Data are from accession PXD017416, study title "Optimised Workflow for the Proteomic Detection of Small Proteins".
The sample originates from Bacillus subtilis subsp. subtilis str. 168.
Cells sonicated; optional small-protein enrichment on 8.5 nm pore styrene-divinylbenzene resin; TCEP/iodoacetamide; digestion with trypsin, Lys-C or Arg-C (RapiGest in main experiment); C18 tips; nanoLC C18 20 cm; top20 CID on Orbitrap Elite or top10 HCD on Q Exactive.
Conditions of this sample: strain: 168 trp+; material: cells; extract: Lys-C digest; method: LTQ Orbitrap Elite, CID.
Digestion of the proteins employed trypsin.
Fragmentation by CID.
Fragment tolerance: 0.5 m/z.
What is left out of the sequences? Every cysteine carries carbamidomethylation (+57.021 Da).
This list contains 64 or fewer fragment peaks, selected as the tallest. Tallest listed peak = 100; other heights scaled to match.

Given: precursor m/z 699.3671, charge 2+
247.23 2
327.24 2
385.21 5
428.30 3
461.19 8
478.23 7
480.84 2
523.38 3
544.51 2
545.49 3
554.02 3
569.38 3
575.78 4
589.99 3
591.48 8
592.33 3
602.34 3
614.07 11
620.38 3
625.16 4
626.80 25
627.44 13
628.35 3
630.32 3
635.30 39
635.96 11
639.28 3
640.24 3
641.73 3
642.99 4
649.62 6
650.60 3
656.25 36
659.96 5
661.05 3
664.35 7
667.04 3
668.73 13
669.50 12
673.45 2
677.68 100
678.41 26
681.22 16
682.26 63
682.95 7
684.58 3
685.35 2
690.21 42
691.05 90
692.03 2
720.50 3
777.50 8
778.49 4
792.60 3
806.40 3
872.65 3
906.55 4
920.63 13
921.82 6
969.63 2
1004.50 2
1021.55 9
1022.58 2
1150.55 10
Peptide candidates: no confident match